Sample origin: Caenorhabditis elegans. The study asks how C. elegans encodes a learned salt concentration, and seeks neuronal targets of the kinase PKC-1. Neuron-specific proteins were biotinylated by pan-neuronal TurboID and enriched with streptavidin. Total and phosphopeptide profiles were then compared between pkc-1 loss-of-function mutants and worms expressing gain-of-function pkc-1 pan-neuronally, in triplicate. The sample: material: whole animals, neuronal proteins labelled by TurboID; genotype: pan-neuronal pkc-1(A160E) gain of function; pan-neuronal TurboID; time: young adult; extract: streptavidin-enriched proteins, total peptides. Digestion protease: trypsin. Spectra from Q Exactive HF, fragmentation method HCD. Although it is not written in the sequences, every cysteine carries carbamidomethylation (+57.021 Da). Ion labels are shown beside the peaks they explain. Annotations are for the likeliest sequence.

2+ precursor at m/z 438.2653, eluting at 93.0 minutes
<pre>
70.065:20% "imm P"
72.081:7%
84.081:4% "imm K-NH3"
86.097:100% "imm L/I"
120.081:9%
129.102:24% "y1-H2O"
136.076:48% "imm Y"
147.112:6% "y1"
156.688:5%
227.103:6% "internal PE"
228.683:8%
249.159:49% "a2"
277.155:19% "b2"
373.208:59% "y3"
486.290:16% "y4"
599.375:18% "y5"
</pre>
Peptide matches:
  LYLLPEK [0.99]
Formula: C43H70N8O11
Calculated monoisotopic mass: 874.5164 Da
Backbone bonds with an ion: 4 of 6
Protein: Synaptotagmin-1 (snt-1, P34693)
Location: 201-207
Taxon: Caenorhabditis elegans
Measured neutral mass: 874.516 Da
Order taken from the database: L1-Y2, P5-E6